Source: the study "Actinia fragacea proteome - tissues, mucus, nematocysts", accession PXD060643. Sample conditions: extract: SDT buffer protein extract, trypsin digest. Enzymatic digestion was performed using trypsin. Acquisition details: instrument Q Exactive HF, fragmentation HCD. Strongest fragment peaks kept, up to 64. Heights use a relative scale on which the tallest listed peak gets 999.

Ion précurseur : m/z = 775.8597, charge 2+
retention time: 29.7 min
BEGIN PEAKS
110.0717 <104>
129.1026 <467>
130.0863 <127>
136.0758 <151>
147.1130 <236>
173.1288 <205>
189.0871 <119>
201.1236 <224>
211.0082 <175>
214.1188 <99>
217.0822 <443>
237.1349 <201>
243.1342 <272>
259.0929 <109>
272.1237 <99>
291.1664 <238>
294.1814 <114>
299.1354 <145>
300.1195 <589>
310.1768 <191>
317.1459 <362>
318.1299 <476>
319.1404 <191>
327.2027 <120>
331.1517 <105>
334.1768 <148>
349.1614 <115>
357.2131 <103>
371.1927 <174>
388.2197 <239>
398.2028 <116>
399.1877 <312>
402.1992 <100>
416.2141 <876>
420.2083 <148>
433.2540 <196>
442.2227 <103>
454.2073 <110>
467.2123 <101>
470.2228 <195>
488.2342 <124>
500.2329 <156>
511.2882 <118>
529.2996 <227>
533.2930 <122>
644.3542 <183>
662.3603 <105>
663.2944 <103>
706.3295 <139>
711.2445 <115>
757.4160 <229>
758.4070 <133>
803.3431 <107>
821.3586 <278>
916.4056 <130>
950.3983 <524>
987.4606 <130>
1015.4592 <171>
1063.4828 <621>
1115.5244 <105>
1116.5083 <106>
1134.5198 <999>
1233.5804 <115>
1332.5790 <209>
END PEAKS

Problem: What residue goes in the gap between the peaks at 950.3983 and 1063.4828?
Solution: It works out to 113.0845, which fits leucine or isoleucine (L/I) (residue mass 113.0841).

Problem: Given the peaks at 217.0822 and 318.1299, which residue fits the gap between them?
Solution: The difference is 101.0477, which corresponds to threonine (T), residue mass 101.0477.

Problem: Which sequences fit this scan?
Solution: TDTVALEDRNC[Carbamidomethyl]GVT
Estimated confidence: 99%

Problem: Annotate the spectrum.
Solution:
1134.52: y10
1063.48: y9
300.12: b3-H2O
950.40: y8
318.13: b3
217.08: b2
399.19: b4-H2O
821.36: y7
243.13: internal LE
201.12: y2-H2O
1332.58: b12
470.22: b5-H2O
706.33: y6
488.23: b5
189.09: a2
1233.58: y11
803.34: y7-H2O
1116.51: y10-H2O
1115.52: b10